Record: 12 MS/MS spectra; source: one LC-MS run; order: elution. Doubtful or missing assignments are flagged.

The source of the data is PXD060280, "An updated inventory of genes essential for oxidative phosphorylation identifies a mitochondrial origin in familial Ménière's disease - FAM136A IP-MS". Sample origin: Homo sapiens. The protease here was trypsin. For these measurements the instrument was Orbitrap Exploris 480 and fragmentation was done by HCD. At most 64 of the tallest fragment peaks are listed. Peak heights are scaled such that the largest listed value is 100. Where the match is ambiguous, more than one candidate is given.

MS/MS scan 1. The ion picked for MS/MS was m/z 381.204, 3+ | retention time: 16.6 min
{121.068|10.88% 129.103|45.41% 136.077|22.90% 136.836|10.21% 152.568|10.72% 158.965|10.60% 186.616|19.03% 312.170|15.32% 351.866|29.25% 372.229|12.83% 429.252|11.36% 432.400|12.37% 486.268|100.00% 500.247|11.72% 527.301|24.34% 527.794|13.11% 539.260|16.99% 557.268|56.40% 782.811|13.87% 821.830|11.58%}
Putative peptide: KEAGGGGVGGPGAK (0.90)
Elemental formula: C47H80N16O17
Theoretical neutral mass: 1140.5887 Da
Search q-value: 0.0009
Residues whose order the peaks leave open: K1-G6, P11-K14
Fragment annotation: {"372.23": "y4+", "186.62": "y4++", "429.25": "y5+", "486.27": "y6+", "500.25": "b6+", "557.27": "b7+", "129.10": "y1-H2O+", "539.26": "b7-H2O+"}

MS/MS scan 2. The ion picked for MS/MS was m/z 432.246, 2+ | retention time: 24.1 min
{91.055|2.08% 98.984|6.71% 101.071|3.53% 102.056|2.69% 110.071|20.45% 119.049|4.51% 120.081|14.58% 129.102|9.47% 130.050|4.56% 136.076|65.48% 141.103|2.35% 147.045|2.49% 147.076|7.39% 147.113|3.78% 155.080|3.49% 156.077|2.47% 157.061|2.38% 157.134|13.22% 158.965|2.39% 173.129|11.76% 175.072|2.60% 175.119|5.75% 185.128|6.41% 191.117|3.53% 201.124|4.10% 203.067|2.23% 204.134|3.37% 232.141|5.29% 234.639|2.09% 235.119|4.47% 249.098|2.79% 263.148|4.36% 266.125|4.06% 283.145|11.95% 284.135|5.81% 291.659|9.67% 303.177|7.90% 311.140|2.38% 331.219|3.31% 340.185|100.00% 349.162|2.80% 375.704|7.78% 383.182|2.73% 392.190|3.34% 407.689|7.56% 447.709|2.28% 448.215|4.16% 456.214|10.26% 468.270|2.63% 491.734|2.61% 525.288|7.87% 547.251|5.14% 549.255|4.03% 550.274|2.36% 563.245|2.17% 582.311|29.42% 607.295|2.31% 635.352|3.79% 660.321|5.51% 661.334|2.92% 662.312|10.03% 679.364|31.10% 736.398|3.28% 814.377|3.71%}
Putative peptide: LAPGGHVGR (0.95)
Elemental formula: C37H62N14O10
Theoretical neutral mass: 862.4773 Da
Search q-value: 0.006
Residues whose order the peaks leave open: H6-V7
Fragment annotation: {"175.12": "y1+", "232.14": "y2+", "468.27": "y4+", "234.64": "y4++", "525.29": "y5+", "263.15": "y5++", "582.31": "y6+", "291.66": "y6++", "679.36": "y7+", "340.19": "y7++", "375.70": "y8++", "185.13": "b2+", "283.15": "y6-NH3++", "157.13": "a2+", "155.08": "internal PG", "349.16": "internal PGGH", "110.07": "Imm-H"}

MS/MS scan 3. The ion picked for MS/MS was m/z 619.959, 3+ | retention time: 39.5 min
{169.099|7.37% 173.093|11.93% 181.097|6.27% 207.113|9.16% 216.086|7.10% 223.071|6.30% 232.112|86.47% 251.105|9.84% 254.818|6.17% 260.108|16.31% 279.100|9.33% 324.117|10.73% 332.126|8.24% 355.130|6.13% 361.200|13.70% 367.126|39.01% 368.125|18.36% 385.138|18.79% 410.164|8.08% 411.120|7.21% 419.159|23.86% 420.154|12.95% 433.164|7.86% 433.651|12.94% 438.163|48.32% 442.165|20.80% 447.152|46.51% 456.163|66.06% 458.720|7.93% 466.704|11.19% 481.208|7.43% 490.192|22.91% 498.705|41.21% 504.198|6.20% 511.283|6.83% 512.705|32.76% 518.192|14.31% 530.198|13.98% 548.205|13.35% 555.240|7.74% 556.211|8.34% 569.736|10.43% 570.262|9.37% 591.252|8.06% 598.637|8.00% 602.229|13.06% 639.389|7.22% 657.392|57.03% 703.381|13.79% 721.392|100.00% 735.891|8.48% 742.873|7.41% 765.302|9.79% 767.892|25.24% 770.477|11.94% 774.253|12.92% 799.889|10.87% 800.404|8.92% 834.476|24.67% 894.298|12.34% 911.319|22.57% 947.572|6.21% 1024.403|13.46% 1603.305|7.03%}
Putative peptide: C(cam)VDDHM(ox)HLIPTM(ox)TKK (0.90)
Elemental formula: C77H128N22O25S3
Theoretical neutral mass: 1856.8583 Da
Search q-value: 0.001
Residues whose order the peaks leave open: C1-V2, D3-M6, P10-K15
Fragment annotation: {"721.39": "y6+", "361.20": "y6++", "834.48": "y7+", "947.57": "y8+", "799.89": "y13++", "260.11": "b2+", "774.25": "b6+", "911.32": "b7+", "456.16": "b7++", "1024.40": "b8+", "512.71": "b8++", "657.39": "y6-CH4SO+", "703.38": "y6-H2O+", "770.48": "y7-CH4SO+", "767.89": "y13-CH4SO++", "447.15": "b7-H2O++", "232.11": "a2+", "368.13": "internal DDH"}

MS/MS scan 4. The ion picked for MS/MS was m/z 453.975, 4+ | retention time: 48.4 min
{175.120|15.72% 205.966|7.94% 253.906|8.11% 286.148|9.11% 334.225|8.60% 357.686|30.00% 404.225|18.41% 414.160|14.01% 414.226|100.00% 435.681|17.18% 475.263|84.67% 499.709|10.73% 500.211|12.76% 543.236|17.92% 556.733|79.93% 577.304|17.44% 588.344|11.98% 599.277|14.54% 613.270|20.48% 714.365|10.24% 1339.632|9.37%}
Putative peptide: M(ox)EGHYVHAGNIIATQR (0.90)
Elemental formula: C77H121N25O24S
Theoretical neutral mass: 1811.8737 Da
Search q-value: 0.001
Residues whose order the peaks leave open: M1-H7, A8-G9, T14-Q15
Fragment annotation: {"175.12": "y1+", "404.23": "y3+", "475.26": "y4+", "588.34": "y5+", "435.68": "b7++", "499.71": "b9++", "556.73": "b10++", "613.27": "b11++", "286.15": "y2-NH3+", "500.21": "b9++ isotope"}

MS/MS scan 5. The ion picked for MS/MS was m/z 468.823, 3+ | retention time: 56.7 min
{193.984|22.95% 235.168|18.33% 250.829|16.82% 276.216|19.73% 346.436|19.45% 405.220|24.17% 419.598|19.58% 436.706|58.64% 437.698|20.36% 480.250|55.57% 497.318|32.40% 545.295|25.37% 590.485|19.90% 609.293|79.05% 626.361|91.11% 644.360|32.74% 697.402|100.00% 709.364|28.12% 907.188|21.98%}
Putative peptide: no reliable match

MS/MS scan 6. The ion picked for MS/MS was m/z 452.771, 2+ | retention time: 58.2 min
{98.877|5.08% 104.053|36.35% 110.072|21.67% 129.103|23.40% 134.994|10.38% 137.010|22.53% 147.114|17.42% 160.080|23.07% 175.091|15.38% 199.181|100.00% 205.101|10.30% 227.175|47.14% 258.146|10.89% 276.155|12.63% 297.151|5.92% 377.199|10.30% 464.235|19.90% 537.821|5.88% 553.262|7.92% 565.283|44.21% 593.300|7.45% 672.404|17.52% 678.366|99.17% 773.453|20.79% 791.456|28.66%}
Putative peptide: LLLTSTEK (0.99)
Elemental formula: C40H73N9O14
Theoretical neutral mass: 903.5277 Da
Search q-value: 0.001
Residues whose order the peaks leave open: none
Fragment annotation: {"147.11": "y1+", "276.16": "y2+", "377.20": "y3+", "464.24": "y4+", "565.28": "y5+", "678.37": "y6+", "791.46": "y7+", "227.18": "b2+", "129.10": "y1-H2O+", "258.15": "y2-H2O+", "199.18": "a2+"}

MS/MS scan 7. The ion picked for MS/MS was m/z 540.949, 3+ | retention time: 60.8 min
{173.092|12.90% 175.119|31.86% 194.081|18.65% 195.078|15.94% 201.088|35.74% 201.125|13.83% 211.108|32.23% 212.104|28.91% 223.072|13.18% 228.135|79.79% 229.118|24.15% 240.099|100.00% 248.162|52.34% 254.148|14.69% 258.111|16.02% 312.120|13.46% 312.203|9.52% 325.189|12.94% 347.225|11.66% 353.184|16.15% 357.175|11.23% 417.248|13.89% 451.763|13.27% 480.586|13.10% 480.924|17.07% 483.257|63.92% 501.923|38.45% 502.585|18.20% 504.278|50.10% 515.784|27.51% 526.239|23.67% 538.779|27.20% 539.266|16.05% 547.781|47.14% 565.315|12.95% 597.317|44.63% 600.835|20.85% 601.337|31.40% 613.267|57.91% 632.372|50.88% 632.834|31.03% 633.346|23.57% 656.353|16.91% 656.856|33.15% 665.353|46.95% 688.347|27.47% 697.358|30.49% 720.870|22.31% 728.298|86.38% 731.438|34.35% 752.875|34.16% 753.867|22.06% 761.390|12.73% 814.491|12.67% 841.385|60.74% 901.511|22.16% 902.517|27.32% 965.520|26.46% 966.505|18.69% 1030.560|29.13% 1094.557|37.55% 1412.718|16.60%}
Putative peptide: VQEAVESM(ox)VKSLER (0.99)
Elemental formula: C67H117N19O25S
Theoretical neutral mass: 1619.8189 Da
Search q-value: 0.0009
Residues whose order the peaks leave open: S7-M8, L12-E13
Fragment annotation: {"175.12": "y1+", "417.25": "y3+", "504.28": "y4+", "632.37": "y5+", "731.44": "y6+", "965.52": "y8+", "483.26": "y8++", "1094.56": "y9+", "547.78": "y9++", "597.32": "y10++", "632.83": "y11++", "697.36": "y12++", "761.39": "y13++", "228.14": "b2+", "357.18": "b3+", "901.51": "y8-CH4SO+", "1030.56": "y9-CH4SO+", "515.78": "y9-CH4SO++", "538.78": "y9-H2O++", "539.27": "y9-NH3++", "565.32": "y10-CH4SO++", "600.84": "y11-CH4SO++", "665.35": "y12-CH4SO++", "688.35": "y12-H2O++", "752.88": "y13-NH3++", "211.11": "b2-NH3+"}

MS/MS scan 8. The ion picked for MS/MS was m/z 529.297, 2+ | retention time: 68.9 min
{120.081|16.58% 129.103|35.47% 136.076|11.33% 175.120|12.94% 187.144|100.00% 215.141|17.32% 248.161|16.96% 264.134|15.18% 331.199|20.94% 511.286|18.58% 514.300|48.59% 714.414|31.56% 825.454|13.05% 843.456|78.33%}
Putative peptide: TLETVPLER (0.90)
Elemental formula: C46H80N12O16
Theoretical neutral mass: 1056.5815 Da
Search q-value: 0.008
Residues whose order the peaks leave open: T1-L2, T4-V5, P6-E8
Fragment annotation: {"175.12": "y1+", "514.30": "y4+", "714.41": "y6+", "843.46": "y7+", "215.14": "b2+", "825.45": "y7-H2O+", "187.14": "a2+"}

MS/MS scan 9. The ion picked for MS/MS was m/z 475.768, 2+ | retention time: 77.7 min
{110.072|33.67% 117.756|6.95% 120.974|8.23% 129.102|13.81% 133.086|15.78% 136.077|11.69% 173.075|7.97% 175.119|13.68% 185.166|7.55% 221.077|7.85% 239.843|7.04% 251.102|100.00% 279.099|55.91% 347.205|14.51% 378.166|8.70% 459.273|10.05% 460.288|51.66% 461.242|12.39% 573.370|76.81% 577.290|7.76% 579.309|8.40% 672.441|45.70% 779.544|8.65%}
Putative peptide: DYVILATR (0.99)
Elemental formula: C43H71N11O13
Theoretical neutral mass: 949.5233 Da
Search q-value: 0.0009
Residues whose order the peaks leave open: D1-Y2, A6-T7
Fragment annotation: {"175.12": "y1+", "347.21": "y3+", "460.29": "y4+", "573.37": "y5+", "672.44": "y6+", "279.10": "b2+", "378.17": "b3+", "251.10": "a2+", "136.08": "Imm-Y"}

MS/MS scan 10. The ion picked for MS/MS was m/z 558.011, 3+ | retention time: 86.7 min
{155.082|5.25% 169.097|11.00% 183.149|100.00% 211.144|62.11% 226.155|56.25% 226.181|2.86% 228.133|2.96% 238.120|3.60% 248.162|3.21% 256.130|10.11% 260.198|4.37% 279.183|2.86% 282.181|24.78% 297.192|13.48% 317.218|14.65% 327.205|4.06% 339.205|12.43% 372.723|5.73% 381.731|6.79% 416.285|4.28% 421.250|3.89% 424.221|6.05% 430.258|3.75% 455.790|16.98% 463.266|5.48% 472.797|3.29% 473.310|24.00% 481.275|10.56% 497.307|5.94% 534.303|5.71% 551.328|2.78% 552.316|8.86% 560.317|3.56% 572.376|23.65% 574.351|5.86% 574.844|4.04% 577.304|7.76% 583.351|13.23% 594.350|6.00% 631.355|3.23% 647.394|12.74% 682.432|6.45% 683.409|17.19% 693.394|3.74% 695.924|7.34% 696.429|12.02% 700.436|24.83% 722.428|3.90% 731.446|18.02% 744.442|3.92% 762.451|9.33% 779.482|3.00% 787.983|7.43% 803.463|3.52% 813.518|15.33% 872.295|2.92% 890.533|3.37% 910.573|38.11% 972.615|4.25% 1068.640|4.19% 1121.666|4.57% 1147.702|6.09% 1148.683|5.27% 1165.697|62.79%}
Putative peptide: not identified

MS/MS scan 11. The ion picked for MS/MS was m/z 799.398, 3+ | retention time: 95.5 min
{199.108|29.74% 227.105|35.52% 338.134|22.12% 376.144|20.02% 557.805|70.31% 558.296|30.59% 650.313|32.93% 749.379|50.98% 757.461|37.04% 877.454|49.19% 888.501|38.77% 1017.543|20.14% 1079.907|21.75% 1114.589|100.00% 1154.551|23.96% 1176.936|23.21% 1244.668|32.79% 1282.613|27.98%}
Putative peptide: KTGEAYVQFEEPEMANQALLK (0.90)
Elemental formula: C106H166N26O35S
Theoretical neutral mass: 2395.1730 Da
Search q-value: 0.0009
Residues whose order the peaks leave open: K1-Y6, F9-E11, A15-K21
Fragment annotation: {"757.46": "y7+", "888.50": "y8+", "1017.54": "y9+", "1114.59": "y10+", "557.81": "y10++", "650.31": "b6+", "749.38": "b7+", "877.45": "b8+", "1282.61": "b11+", "199.11": "internal EP-CO", "227.11": "internal EP"}

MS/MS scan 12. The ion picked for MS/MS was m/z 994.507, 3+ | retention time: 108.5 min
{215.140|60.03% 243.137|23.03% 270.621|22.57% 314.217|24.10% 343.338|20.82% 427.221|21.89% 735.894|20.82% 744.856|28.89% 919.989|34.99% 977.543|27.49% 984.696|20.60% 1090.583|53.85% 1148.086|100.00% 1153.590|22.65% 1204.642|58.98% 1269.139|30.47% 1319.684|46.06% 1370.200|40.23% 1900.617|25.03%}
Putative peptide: ELTTEIDNNIEQISSYKSEITELRR (0.90)
Elemental formula: C126H209N35O48
Theoretical neutral mass: 2980.4989 Da
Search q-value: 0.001
Residues whose order the peaks leave open: E1-L2, N8-I10, E11-R25
Fragment annotation: {"919.99": "y15++", "1090.58": "y18++", "1148.09": "y19++", "1204.64": "y20++", "1269.14": "y21++", "1319.68": "y22++", "1370.20": "y23++", "243.14": "b2+", "427.22": "b4-H2O+", "215.14": "a2+"}